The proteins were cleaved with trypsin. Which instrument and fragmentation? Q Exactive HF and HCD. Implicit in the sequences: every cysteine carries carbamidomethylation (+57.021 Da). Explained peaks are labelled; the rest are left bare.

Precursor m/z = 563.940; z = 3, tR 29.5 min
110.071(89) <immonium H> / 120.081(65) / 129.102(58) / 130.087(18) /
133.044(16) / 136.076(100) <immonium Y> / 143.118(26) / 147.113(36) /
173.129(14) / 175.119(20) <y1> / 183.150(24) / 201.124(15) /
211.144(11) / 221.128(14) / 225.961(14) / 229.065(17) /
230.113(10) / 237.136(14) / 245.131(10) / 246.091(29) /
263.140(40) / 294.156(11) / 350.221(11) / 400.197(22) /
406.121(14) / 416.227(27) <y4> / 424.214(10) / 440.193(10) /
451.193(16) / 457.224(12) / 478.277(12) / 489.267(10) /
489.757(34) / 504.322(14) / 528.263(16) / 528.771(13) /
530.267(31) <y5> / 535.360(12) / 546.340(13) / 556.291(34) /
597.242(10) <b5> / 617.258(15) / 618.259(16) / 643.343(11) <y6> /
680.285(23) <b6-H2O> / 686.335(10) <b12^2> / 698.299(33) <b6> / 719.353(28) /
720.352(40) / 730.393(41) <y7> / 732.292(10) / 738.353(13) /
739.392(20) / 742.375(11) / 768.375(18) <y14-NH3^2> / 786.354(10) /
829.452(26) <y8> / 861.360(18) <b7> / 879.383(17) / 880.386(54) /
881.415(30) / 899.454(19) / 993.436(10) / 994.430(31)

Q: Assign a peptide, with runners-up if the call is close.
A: HMDVNTYVSINPSGR
P(correct): 0.99